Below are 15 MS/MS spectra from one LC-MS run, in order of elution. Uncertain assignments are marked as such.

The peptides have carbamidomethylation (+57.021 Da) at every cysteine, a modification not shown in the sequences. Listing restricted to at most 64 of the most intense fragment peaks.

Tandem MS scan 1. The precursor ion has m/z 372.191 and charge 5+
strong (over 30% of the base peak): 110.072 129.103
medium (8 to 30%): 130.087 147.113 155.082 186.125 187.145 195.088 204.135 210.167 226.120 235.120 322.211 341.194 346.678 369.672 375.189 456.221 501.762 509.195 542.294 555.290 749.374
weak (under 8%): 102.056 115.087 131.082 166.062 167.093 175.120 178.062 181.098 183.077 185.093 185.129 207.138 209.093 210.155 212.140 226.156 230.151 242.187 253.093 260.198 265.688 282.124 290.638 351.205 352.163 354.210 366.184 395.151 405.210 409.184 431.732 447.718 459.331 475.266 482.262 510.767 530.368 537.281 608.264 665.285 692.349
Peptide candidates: {"TKPHCNVGTIGHVDHGK": "99%"}
Annotation: y1 = 147.113; y2 = 204.135; y3 = 341.194; y4 = 456.221; y5 = 555.290; y6 = 692.349; y6²⁺ = 346.678; y7 = 749.374; y7²⁺ = 375.189; y8²⁺ = 431.732; y10²⁺ = 510.767; b2 = 230.151; b6²⁺ = 369.672; b8²⁺ = 447.718; y1-H2O = 129.103; y1-NH3 = 130.087; y2-H2O = 186.125; y5-H2O = 537.281; y7-H2O²⁺ = 366.184; y10-H2O²⁺ = 501.762; b2-H2O = 212.140; int HVD = 352.163; int PHC = 395.151; int GHVD = 409.184; int PHCN = 509.195; int PHCNV = 608.264; int PHCNVG = 665.285; immonium H = 110.072

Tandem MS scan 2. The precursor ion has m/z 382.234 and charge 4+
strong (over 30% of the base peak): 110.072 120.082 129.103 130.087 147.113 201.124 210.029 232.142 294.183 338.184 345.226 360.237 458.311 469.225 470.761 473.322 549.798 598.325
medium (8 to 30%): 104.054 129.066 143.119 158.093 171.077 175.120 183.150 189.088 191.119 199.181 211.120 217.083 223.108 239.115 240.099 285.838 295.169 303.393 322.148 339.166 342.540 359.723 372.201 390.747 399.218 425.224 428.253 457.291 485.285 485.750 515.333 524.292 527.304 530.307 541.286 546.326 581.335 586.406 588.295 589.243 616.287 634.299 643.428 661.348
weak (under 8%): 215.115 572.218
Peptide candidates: {"HKVGPNLHGLIGRK": "90%"}
Annotation: y1 = 147.113; y3 = 360.237; y4 = 473.322; y5 = 586.406; y6 = 643.428; y7²⁺ = 390.747; b8³⁺ = 295.169; b9²⁺ = 470.761; b10²⁺ = 527.304; y1-H2O = 129.103; y1-NH3 = 130.087; immonium H = 110.072

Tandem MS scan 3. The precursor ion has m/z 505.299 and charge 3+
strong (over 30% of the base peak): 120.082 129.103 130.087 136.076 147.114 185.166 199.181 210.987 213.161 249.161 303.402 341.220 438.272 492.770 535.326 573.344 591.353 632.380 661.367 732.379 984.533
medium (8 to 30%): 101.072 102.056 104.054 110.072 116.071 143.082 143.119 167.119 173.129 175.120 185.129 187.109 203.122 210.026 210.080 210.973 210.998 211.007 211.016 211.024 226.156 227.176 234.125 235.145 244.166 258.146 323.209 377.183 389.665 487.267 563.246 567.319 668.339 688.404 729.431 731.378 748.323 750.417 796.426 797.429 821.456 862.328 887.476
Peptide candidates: {"KVVYTPPPPPPPPK": "99%"}
Annotation: y1 = 147.114; y2 = 244.166; y3 = 341.220; y4 = 438.272; y5 = 535.326; y6 = 632.380; y7 = 729.431; b5 = 591.353; b6 = 688.404; y1-H2O = 129.103; y1-NH3 = 130.087; y2-H2O = 226.156; y3-H2O = 323.209; b5-H2O = 573.344; immonium Y = 136.076

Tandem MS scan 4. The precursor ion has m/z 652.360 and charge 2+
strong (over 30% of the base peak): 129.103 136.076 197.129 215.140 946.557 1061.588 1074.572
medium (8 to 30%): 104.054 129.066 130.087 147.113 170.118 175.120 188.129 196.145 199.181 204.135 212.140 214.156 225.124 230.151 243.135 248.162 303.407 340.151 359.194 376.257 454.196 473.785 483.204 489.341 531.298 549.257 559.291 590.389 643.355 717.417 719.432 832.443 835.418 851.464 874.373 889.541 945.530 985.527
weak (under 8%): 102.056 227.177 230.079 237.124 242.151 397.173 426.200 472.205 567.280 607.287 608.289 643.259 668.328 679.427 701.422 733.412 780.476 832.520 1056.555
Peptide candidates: {"EIDGGLETIKTK": "99%"}
Annotation: y1 = 147.113; y2 = 248.162; y3 = 376.257; y4 = 489.341; y5 = 590.389; y6 = 719.432; y7 = 832.520; y8 = 889.541; y9 = 946.557; y9²⁺ = 473.785; y10 = 1061.588; y10²⁺ = 531.298; b2 = 243.135; b5 = 472.205; b10 = 1056.555; y1-H2O = 129.103; y1-NH3 = 130.087; y2-H2O = 230.151; y6-H2O = 701.422; b2-H2O = 225.124; b3-H2O = 340.151; b4-H2O = 397.173; b5-H2O = 454.196; b6-H2O = 567.280; a1 = 102.056; a2 = 215.140; parent-H2O²⁺ = 643.355; int DGG = 230.079

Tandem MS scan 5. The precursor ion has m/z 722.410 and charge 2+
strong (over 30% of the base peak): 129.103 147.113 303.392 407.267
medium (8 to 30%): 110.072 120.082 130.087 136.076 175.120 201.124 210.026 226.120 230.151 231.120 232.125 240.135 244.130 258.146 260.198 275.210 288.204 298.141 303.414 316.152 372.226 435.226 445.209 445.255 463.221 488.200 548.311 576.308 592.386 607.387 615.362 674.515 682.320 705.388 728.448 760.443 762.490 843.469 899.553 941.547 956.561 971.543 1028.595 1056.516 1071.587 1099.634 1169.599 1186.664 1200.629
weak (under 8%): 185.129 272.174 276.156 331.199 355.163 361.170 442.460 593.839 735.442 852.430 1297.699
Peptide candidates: {"GSISAEHGIGFLKK": "90%"}
Annotation: y1 = 147.113; y2 = 275.210; y5 = 592.386; y7 = 762.490; y8 = 899.553; y9 = 1028.595; y10 = 1099.634; y11 = 1186.664; y11²⁺ = 593.839; b3 = 258.146; b7 = 682.320; b9 = 852.430; b11 = 1056.516; b12 = 1169.599; b13 = 1297.699; y1-H2O = 129.103; y1-NH3 = 130.087; b3-H2O = 240.135; b8-H2O²⁺ = 361.170; a3 = 230.151; immonium H = 110.072; immonium F = 120.082

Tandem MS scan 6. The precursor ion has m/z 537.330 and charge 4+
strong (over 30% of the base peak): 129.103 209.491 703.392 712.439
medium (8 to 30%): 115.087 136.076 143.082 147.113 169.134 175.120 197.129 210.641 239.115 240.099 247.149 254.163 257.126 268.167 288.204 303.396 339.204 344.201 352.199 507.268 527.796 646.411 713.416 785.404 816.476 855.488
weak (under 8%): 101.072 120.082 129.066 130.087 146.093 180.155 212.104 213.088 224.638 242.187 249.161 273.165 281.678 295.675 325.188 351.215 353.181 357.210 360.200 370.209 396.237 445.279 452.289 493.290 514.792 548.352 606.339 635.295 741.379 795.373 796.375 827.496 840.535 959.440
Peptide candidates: {"AAPRPPPPAPVAALKPAVAQVK": "99%"}
Annotation: y1 = 147.113; y4 = 445.279; y7 = 712.439; y8 = 840.535; y11²⁺ = 548.352; y13²⁺ = 646.411; b2 = 143.082; b4 = 396.237; b5 = 493.290; b5²⁺ = 247.149; b6²⁺ = 295.675; b7²⁺ = 344.201; b9 = 855.488; y1-H2O = 129.103; y1-NH3 = 130.087; a2 = 115.087; a9 = 827.496; int APV = 268.167; int APVA = 339.204; int PRP = 351.215; int AVAQ = 370.209; int PVAAL = 452.289; immonium Q = 101.072

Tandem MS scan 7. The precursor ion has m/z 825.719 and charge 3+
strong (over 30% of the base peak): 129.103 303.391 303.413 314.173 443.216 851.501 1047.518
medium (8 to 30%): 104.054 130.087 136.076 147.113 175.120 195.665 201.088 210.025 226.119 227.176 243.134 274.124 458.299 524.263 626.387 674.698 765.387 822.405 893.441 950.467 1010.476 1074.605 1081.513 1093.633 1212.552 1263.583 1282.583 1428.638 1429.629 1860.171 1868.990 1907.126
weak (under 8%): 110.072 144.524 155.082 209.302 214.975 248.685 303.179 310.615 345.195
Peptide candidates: {"LCSGEHVGGLAMSEPGAGSDVVSMK": "90%"}
Annotation: y1 = 147.113; y7 = 765.387; y8 = 822.405; y9 = 893.441; y10 = 950.467; y11 = 1047.518; y11²⁺ = 524.263; y13 = 1263.583; b2 = 274.124; b10 = 1010.476; b11 = 1081.513; b12 = 1212.552; b14 = 1428.638; y1-H2O = 129.103; y1-NH3 = 130.087; int PGA = 226.119; int DVV = 314.173; immonium M = 104.054; immonium H = 110.072

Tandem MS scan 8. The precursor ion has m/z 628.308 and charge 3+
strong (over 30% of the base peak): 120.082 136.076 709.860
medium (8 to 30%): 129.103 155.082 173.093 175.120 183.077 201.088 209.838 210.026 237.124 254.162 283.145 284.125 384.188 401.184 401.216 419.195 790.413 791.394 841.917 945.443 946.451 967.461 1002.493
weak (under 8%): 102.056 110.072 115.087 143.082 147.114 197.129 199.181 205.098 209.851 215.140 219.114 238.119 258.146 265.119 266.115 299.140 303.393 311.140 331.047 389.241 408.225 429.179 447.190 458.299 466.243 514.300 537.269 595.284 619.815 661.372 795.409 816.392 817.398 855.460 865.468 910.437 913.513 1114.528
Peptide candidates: {"EATYYPRPDEFLPER": "99%"}
Annotation: y1 = 175.120; y3 = 401.216; y4 = 514.300; y5 = 661.372; y6 = 790.413; y8 = 1002.493; y11²⁺ = 709.860; y12²⁺ = 791.394; y13²⁺ = 841.917; b2 = 201.088; y3-NH3 = 384.188; y10-NH3²⁺ = 619.815; b2-H2O = 183.077; b3-H2O = 284.125; b4-H2O = 447.190; a1 = 102.056; a2 = 173.093; int TY-CO = 237.124; int PR = 254.162; int TY = 265.119; int PRPD = 466.243; int PRPDE = 595.284; immonium F = 120.082; immonium Y = 136.076

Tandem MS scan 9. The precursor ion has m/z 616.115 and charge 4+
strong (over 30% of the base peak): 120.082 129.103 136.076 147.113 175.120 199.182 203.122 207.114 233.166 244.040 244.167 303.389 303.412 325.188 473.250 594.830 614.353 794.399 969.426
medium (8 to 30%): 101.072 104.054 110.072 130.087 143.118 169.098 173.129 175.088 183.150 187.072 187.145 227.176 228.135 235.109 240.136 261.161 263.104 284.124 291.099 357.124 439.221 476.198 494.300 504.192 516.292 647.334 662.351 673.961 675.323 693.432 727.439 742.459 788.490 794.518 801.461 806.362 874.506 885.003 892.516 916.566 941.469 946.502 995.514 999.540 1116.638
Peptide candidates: {"ILAAPINPADINTIQGKYPVKPK": "60%"}
Annotation: y1 = 147.113; y2 = 244.167; y8 = 916.566; y16²⁺ = 885.003; b2 = 227.176; b7 = 693.432; y1-H2O = 129.103; y1-NH3 = 130.087; a2 = 199.182; immonium Q = 101.072; immonium Y = 136.076

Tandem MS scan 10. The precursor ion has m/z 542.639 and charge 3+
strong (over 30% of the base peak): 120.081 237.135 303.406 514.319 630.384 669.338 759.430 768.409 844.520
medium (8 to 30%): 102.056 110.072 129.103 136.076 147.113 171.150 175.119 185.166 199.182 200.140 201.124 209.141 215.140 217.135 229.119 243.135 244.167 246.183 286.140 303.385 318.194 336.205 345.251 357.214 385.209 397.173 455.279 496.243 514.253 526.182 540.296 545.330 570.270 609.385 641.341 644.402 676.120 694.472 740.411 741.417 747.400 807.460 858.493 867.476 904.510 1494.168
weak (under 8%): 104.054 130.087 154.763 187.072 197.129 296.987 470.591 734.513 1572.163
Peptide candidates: {"HVVFGEVVEGLDVVK": "99%"}
Annotation: y1 = 147.113; y2 = 246.183; y3 = 345.251; y6 = 630.384; y7 = 759.430; y8 = 858.493; b2 = 237.135; b3 = 336.205; b5 = 540.296; b6 = 669.338; b7 = 768.409; b8 = 867.476; y1-H2O = 129.103; y1-NH3 = 130.087; y7-H2O = 741.417; b3-H2O = 318.194; a2 = 209.141; a6 = 641.341; a7 = 740.411; int GE = 187.072; int EV-CO = 201.124; int EV = 229.119; int GEV = 286.140; int GEVV = 385.209; immonium E = 102.056; immonium H = 110.072; immonium F = 120.081

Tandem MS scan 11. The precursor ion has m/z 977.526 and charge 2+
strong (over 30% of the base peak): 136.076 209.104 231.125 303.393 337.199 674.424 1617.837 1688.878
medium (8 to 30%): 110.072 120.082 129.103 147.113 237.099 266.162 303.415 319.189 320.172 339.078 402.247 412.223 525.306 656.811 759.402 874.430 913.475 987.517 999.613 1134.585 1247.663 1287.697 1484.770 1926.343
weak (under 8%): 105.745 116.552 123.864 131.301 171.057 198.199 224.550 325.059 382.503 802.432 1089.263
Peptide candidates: {"KHAPCILFIDEIDAVGR": "90%"}
Annotation: y4 = 402.247; y7 = 759.402; y8 = 874.430; y9 = 987.517; y10 = 1134.585; y11 = 1247.663; y14 = 1617.837; y15 = 1688.878; y16²⁺ = 913.475; b2 = 266.162; b3 = 337.199; b3-H2O = 319.189; b3-NH3 = 320.172; int HA = 209.104; immonium H = 110.072; immonium F = 120.082

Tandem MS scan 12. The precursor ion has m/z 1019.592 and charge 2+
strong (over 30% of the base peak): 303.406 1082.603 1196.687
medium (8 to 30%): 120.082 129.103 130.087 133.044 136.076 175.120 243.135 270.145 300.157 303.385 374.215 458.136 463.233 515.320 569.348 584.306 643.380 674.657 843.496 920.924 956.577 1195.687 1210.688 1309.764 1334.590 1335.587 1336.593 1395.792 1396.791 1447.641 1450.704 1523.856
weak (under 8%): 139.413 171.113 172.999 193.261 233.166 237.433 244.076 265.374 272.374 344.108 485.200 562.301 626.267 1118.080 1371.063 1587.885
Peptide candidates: {"KISSVQSIIPALELANAQR": "90%"}
Annotation: y1 = 175.120; y3 = 374.215; y10 = 1082.603; y11 = 1195.687; y13 = 1395.792; y14 = 1523.856; b5 = 515.320; b6 = 643.380; b8 = 843.496; b9 = 956.577; y11+i = 1196.687; y13+i = 1396.791

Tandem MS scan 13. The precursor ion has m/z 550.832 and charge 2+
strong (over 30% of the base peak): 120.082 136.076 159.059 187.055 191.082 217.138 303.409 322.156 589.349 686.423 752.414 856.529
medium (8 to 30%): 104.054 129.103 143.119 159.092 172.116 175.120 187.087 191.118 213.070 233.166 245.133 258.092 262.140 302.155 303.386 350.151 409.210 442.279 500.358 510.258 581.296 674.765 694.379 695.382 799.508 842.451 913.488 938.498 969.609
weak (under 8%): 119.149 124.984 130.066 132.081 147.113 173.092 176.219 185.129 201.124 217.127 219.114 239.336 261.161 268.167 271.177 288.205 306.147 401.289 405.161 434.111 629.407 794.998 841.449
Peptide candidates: {"MLGLGEVLIR": "99%"}
Annotation: y1 = 175.120; y2 = 288.205; y3 = 401.289; y4 = 500.358; y5 = 629.407; y6 = 686.423; y7 = 799.508; y8 = 856.529; y9 = 969.609; b2 = 245.133; b3 = 302.155; y2-NH3 = 271.177; a2 = 217.138; immonium M = 104.054
Likely also present: YWYFGPLR, 2+, precursor 551.28. Ions: b2 = 350.151; y4 = 442.279; y5 = 589.349; y6 = 752.414; y7 = 938.498

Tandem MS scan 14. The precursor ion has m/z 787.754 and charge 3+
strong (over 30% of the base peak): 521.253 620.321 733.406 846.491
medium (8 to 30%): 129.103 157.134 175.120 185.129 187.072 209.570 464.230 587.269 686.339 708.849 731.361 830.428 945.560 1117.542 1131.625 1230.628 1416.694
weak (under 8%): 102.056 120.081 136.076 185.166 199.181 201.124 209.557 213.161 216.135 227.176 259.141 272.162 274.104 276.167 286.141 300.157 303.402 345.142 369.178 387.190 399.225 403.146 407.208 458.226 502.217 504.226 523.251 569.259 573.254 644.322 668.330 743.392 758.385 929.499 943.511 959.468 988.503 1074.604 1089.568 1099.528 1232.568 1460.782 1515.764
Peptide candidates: {"ALSDAEVSKSEIGEVLLVGGMTR": "99%"}
Annotation: y1 = 175.120; y2 = 276.167; y3 = 407.208; y4 = 464.230; y5 = 521.253; y6 = 620.321; y7 = 733.406; y8 = 846.491; y9 = 945.560; y10 = 1074.604; y11 = 1131.625; y14 = 1460.782; b2 = 185.129; b3 = 272.162; b4 = 387.190; b5 = 458.226; b6 = 587.269; b7 = 686.339; b10 = 988.503; b11 = 1117.542; b12 = 1230.628; b13²⁺ = 644.322; b14 = 1416.694; b14²⁺ = 708.849; b15 = 1515.764; b15²⁺ = 758.385; y2-NH3 = 259.141; y5-NH3 = 504.226; y18-H2O²⁺ = 943.511; b4-H2O = 369.178; b6-H2O = 569.259; b7-H2O = 668.330; b11-H2O = 1099.528; a2 = 157.134; int VL-CO = 185.166; int DA = 187.072; int LL-CO = 199.181; int LS = 201.124; int VL = 213.161; int SK = 216.135; int LL = 227.176; int SDA = 274.104; int GEV = 286.141; int AEV = 300.157; int IGEV = 399.225; int SDAE = 403.146; immonium E = 102.056

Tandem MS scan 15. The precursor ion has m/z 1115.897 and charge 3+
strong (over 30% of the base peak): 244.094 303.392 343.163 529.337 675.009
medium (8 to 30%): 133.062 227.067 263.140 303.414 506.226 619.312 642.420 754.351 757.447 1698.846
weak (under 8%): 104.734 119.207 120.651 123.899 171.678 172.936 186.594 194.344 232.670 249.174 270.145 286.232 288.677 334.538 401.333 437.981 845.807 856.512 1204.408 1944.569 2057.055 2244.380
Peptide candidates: {"DQVYLASLETLDNGKPYSMSYNVDLPTAIK": "90%"}
Annotation: y5 = 529.337; y6 = 642.420; y7 = 757.447; y8 = 856.512; y15 = 1698.846; b2 = 244.094; b3 = 343.163; b4 = 506.226; b5 = 619.312; b2-NH3 = 227.067; int VY = 263.140; int PTA = 270.145

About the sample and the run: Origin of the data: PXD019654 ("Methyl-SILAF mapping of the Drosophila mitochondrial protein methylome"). Material from Drosophila melanogaster was analysed. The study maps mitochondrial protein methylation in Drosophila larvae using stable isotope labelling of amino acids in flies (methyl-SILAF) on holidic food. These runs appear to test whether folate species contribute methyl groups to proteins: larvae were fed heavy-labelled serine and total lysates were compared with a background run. Protein cleavage by trypsin. The experiment used HCD for fragmentation.